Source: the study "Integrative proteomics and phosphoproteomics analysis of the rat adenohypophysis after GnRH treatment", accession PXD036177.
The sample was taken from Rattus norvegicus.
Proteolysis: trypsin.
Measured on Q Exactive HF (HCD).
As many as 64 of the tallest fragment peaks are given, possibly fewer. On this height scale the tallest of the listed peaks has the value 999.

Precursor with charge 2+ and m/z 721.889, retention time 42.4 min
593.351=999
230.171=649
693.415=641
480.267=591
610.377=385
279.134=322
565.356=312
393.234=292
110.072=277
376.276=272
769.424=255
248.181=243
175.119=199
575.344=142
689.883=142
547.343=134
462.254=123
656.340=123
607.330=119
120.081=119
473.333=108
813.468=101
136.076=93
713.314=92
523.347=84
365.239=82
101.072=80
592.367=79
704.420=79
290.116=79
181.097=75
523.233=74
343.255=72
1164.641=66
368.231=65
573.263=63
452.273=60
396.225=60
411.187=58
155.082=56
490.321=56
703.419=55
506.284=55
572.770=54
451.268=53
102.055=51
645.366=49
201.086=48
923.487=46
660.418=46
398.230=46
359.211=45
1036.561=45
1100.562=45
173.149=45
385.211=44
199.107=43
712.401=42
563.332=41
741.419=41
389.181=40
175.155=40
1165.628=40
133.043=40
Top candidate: [+229.1629]-THGMLPGLQPY (toss-up)
Peak identities:
  101.072 imm. Q
  110.072 imm. H
  136.076 imm. Y
  230.171 tag ion
  279.134 y2
  385.211 b5^2
  389.181 y3-18
  462.254 b7^2
  656.340 b4
  769.424 b5
  923.487 b7
  1164.641 b9